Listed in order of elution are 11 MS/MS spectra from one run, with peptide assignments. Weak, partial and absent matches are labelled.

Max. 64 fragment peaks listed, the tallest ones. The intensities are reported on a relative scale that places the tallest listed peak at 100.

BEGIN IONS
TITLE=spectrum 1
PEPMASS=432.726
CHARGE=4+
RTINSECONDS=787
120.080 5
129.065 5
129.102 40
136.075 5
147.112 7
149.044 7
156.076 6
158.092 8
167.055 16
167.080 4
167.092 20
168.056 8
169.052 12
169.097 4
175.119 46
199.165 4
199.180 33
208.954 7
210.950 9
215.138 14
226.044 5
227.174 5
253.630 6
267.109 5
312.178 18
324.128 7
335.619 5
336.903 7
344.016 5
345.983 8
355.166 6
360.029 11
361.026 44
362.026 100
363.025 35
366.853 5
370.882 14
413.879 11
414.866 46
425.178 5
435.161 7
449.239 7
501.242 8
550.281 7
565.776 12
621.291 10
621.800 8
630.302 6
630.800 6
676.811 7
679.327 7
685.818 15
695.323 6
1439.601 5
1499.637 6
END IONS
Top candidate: ILLEEHEK[Carbamidomethyl]ETHHR
Estimated confidence: 40%
Runners-up: ILLEEH[Carbamidomethyl]EKETHHR - 25%; ILLEEHE[Carbamidomethyl]KETHHR - 10%; something else - 25%
Same sequence; the site is what is uncertain.
Measured neutral mass: 1726.875 Da
Annotation, assuming the first: 158.092 = y1-NH3; 175.119 = y1; 199.180 = a2; 227.174 = b2; 312.178 = y2; 449.239 = y3; 501.242 = y11^3; 550.281 = y4; 565.776 = y8^2; 621.291 = y9-H2O^2; 630.302 = y9^2; 630.800 = y9^2 iso1; 679.327 = y5; 685.818 = y10-H2O^2

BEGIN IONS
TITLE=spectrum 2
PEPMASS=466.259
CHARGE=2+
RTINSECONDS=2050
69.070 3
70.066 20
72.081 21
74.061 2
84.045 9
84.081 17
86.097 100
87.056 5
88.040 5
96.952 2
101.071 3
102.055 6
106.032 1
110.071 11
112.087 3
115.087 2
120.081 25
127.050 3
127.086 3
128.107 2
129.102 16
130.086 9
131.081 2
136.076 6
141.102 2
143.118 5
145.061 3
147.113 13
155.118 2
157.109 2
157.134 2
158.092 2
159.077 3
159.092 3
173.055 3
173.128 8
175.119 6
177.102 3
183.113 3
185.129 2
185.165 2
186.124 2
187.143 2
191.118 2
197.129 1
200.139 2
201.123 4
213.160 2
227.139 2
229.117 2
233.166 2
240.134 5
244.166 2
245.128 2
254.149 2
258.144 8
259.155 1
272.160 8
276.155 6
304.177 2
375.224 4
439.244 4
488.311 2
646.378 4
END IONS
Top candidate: DGLSALVEK
Estimated confidence: 85%
Runners-up: something else - 15%
Backbone bonds with an ion: 6 of 8 | Measured neutral mass: 930.503 Da | Order not fixed by the main ion series: D1-G2, S4-A5
Annotation: 72.081 = imm V; 84.045 = imm E-H2O; 84.081 = imm K-NH3; 86.097 = imm L/I; 88.040 = a1; 102.055 = imm E; 129.102 = y1-H2O; 130.086 = y1-NH3; 131.081 = int SA-CO; 145.061 = a2; 147.113 = y1; 157.134 = int AL-CO; 159.077 = int SA; 173.055 = b2; 173.128 = int LS-CO; 183.113 = int LS-H2O; 185.129 = int AL; 185.165 = int LV-CO; 201.123 = int LS; 213.160 = int LV; 229.117 = int VE; 254.149 = int LSA-H2O; 258.144 = a3; 272.160 = int LSA; 276.155 = y2; 375.224 = y3; 488.311 = y4; 646.378 = y6

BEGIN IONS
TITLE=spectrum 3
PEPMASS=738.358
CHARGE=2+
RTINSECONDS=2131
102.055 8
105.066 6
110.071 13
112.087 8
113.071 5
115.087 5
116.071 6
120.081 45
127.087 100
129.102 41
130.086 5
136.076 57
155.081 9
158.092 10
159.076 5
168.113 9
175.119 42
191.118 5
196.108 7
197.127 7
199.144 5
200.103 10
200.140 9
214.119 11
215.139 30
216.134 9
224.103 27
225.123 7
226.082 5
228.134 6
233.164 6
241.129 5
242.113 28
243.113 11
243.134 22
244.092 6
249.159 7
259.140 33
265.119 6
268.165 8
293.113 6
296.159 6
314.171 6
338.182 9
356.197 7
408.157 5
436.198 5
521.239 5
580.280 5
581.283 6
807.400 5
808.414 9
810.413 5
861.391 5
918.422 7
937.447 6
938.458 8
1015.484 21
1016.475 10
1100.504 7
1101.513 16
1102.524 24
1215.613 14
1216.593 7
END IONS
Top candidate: ELAFPGSAQE[Carbamidomethyl]VDR
Estimated confidence: 40%
Runners-up: ELAFPGSAQEVD[Carbamidomethyl]R - 30%; something else - 30%
Same sequence; the site is what is uncertain.
Measured neutral mass: 1474.701 Da
Annotation, assuming the first: 102.055 = a1; 112.087 = imm R-NH3; 120.081 = imm F; 158.092 = y1-NH3; 175.119 = y1; 215.139 = a2; 224.103 = int PGS-H2O; 225.123 = b2-H2O; 242.113 = int PGS; 243.134 = b2; 296.159 = b3-H2O; 314.171 = b3; 861.391 = y7; 918.422 = y8; 1015.484 = y9

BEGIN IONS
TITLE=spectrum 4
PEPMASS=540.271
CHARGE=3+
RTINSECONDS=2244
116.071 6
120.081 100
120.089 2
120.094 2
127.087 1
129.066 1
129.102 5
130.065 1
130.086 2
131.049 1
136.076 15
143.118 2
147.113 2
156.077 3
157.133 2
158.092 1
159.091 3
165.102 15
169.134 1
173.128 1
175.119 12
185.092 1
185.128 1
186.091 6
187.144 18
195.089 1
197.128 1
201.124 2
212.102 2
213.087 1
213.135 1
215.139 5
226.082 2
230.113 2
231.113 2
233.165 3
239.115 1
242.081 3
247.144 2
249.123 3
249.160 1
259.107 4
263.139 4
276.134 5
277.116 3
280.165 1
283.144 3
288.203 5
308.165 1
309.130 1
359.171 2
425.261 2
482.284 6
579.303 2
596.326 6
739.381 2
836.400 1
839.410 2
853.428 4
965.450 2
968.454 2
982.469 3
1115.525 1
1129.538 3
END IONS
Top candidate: FQTLFENE[Methyl]NGHIR
Estimated confidence: 90%
Backbone bonds with an ion: 10 of 12 | Measured neutral mass: 1617.791 Da | Order not fixed by the main ion series: F1-Q2, T3-L4
Annotation: 120.081 = imm F; 158.092 = y1-NH3; 175.119 = y1; 187.144 = int TL-CO; 195.089 = int GH; 197.128 = int TL-H2O; 212.102 = int QT-H2O; 213.135 = y3^2; 215.139 = int TL; 230.113 = int QT; 249.123 = int FE-CO; 259.107 = b2-NH3; 276.134 = b2; 277.116 = int FE; 288.203 = y2; 309.130 = int NGH; 359.171 = b3-H2O; 425.261 = y3; 482.284 = y4; 579.303 = y5-NH3; 596.326 = y5; 739.381 = y6; 836.400 = y7-NH3; 853.428 = y7; 965.450 = y8-NH3; 982.469 = y8; 1129.538 = y9

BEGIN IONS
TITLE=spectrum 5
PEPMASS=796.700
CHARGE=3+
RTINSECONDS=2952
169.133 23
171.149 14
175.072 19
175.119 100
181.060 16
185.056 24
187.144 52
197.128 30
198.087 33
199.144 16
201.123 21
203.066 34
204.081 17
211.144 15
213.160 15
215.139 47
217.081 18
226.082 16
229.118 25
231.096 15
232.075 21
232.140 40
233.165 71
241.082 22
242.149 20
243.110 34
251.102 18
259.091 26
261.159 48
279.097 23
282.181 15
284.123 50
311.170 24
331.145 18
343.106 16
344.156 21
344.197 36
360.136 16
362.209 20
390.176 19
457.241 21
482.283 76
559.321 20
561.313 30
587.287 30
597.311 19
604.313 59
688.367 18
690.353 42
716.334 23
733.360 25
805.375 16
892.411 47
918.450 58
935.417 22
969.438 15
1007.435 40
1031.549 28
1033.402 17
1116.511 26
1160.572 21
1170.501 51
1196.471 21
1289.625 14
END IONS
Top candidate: no peptide assigned
Measured neutral mass: 2387.078 Da

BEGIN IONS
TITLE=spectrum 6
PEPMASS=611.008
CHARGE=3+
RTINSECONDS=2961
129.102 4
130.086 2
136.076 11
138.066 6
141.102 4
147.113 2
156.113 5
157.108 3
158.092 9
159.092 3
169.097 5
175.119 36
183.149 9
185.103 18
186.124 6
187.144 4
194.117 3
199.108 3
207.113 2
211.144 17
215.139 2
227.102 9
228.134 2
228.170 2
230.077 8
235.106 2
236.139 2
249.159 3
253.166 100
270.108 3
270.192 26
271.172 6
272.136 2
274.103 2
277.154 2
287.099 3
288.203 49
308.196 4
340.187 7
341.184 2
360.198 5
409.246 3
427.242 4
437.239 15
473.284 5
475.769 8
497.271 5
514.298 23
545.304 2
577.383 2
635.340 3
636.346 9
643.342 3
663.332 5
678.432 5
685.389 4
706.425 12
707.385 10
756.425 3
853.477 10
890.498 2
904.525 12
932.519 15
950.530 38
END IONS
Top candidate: [Carbamidomethyl]-GDTIKLPAGTIAYLANR
Estimated confidence: 50%
Runners-up: GDTIK[Carbamidomethyl]LPAGTIAYLANR - 20%; GD[Carbamidomethyl]TIKLPAGTIAYLANR - 5%; something else - 25%
Same sequence; the site is what is uncertain.
Measured neutral mass: 1830.002 Da
Annotation, assuming the first: 136.076 = imm Y; 157.108 = y1-H2O; 158.092 = y1-NH3; 175.119 = y1; 230.077 = b2; 272.136 = y2-NH3; 360.198 = y3; 427.242 = b8^2; 473.284 = y4; 497.271 = b10-H2O^2; 636.346 = y5; 685.389 = b6; 707.385 = y6; 853.477 = b8

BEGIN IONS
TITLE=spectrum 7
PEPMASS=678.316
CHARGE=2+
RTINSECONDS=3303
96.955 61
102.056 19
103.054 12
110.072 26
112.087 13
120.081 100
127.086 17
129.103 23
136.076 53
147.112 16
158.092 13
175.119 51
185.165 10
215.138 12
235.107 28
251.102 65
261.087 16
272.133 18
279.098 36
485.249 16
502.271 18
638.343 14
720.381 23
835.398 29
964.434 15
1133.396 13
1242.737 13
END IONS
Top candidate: DYLEDAFNVNR
Estimated confidence: 99%
Backbone bonds with an ion: 6 of 10 | Measured neutral mass: 1354.617 Da | Order not fixed by the main ion series: D1-Y2, A6-F7, N8-N10
Annotation: 102.056 = imm E; 112.087 = imm R-NH3; 120.081 = imm F; 136.076 = imm Y; 158.092 = y1-NH3; 175.119 = y1; 251.102 = a2; 261.087 = b2-H2O; 272.133 = y2-NH3; 279.098 = b2; 485.249 = y4-NH3; 502.271 = y4; 720.381 = y6; 835.398 = y7; 964.434 = y8

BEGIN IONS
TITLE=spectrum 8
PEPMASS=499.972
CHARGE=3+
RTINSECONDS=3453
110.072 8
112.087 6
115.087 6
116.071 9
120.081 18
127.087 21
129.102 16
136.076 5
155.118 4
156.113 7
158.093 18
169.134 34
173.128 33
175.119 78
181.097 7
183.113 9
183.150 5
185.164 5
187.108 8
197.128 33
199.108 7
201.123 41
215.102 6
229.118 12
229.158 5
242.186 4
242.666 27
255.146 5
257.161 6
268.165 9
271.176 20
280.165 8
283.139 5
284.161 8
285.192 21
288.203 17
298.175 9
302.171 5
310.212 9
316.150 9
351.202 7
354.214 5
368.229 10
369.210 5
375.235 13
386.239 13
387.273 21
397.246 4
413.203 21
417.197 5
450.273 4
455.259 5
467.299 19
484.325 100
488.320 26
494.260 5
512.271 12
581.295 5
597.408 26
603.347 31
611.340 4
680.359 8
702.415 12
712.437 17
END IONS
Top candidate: IK[Carbamyl]TVTSLDLPVLR
Estimated confidence: 70%
Runners-up: [Carbamyl]-IKTVTSLDLPVLR - 20%
Same sequence; the site is what is uncertain.
Measured neutral mass: 1496.894 Da
Annotation, assuming the first: 112.087 = imm R-NH3; 158.093 = y1-NH3; 169.134 = int PV-CO; 173.128 = int TV-CO; 175.119 = y1; 183.113 = int TV-H2O; 197.128 = int PV; 201.123 = int TV; 229.118 = int LD; 242.666 = y4^2; 268.165 = b2-NH3; 271.176 = y2-NH3; 284.161 = int TVT-H2O; 285.192 = b2; 288.203 = y2; 302.171 = int TVT; 310.212 = int LPV; 316.150 = int SLD; 368.229 = b3-H2O; 369.210 = b3-NH3; 386.239 = b3; 387.273 = y3; 417.197 = int TSLD; 467.299 = b4-H2O; 484.325 = y4; 597.408 = y5; 712.437 = y6

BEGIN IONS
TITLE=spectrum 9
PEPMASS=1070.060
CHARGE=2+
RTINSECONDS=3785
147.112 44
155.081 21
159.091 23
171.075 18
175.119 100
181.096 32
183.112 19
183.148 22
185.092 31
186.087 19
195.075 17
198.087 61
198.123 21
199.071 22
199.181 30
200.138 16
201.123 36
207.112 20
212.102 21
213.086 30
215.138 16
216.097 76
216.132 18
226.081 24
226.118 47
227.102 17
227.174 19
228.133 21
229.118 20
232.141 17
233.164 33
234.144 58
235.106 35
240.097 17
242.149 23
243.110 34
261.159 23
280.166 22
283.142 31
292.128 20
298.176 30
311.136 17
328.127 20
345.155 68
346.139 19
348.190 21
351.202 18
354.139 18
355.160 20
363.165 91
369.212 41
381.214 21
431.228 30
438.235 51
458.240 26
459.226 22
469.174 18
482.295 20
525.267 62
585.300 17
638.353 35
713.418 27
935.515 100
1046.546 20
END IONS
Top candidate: QSFLLSGTQNQPSLLSGFSK
Estimated confidence: 90%
Backbone bonds with an ion: 9 of 19 | Measured neutral mass: 2138.105 Da | Peptide ends: one end was not made by the enzyme | Order not fixed by the main ion series: Q1-S2, L4-Q11, P12-L14
Annotation: 147.112 = y1; 183.112 = int LS-H2O; 185.092 = int PS; 198.087 = b2-H2O; 198.123 = int QP-CO; 199.071 = b2-NH3; 199.181 = int LL-CO; 201.123 = int LS; 207.112 = int SF-CO; 216.097 = b2; 216.132 = y2-H2O; 226.118 = int QP; 227.174 = int LL; 233.164 = int FL-CO; 234.144 = y2; 235.106 = int SF; 243.110 = int QN; 261.159 = int FL; 280.166 = int PSL-H2O; 292.128 = int SGF; 298.176 = int PSL; 345.155 = b3-H2O; 346.139 = b3-NH3; 348.190 = int SFL; 363.165 = b3; 381.214 = y3; 438.235 = y4; 458.240 = b4-H2O; 459.226 = b4-NH3; 525.267 = y5; 638.353 = y6; 935.515 = y9; 1046.546 = y10-NH3

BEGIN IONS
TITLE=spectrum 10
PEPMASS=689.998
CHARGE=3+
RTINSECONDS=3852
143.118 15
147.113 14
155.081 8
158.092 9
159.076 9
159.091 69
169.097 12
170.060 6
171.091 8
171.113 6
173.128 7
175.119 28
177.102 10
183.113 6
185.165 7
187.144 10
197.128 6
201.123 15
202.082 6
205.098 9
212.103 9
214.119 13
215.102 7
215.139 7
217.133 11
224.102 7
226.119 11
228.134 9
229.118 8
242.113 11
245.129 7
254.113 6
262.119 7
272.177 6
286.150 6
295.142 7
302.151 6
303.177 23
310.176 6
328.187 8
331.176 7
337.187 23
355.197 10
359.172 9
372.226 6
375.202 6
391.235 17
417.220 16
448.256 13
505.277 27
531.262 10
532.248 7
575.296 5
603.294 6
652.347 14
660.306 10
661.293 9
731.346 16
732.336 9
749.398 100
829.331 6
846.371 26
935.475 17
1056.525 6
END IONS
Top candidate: ASSNLDLFGFGIN[Deamidated]AENNQR
Estimated confidence: 70%
Runners-up: ASSNLDLFGFGINAEN[Deamidated]NQR - 15%; something else - 15%
Same sequence; the site is what is uncertain.
Measured neutral mass: 2066.972 Da
Annotation, assuming the first: 158.092 = y1-NH3; 159.076 = b2; 175.119 = y1; 262.119 = int GFG; 286.150 = y2-NH3; 303.177 = y2; 375.202 = int GFGI; 417.220 = y3; 531.262 = y4; 660.306 = y5; 731.346 = y6; 846.371 = y7

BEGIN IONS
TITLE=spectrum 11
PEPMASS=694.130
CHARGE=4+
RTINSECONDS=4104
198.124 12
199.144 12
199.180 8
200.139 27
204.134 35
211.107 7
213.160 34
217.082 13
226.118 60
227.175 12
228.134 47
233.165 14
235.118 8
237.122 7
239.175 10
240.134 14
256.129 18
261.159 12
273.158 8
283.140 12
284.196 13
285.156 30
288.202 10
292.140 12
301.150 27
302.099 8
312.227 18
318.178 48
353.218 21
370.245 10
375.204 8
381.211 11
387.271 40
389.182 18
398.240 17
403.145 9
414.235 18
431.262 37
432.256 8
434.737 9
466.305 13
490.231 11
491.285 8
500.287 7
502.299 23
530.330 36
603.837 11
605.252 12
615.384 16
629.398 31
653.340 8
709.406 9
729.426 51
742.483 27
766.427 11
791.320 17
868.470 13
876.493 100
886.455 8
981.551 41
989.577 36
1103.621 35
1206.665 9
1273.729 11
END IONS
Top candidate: SK[Carbamidomethyl]PHTLFLPQYTDADFILVVLNGK
Estimated confidence: 15%
Runners-up: [Carbamidomethyl]-SKPHTLFLPQYTDADFILVVLNGK - 10%; SKPH[Carbamidomethyl]TLFLPQYTDADFILVVLNGK - 10%; something else - 65%
Same sequence; the site is what is uncertain.
Measured neutral mass: 2772.491 Da
Annotation, assuming the first: 204.134 = y2; 256.129 = b2-NH3; 273.158 = b2; 285.156 = int LNG; 301.150 = y3-NH3; 302.099 = int DAD; 312.227 = int LVV; 318.178 = y3; 389.182 = int PQY; 403.145 = int TDAD; 414.235 = y4-NH3; 431.262 = y4; 434.737 = b7^2; 490.231 = int PQYT; 491.285 = b8^2; 530.330 = y5; 603.837 = b10^2; 629.398 = y6; 709.406 = int PHTLFL; 742.483 = y7; 868.470 = b7; 981.551 = b8; 1206.665 = b10

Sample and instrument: Protein cleavage by trypsin. Fragmentation was carried out by HCD.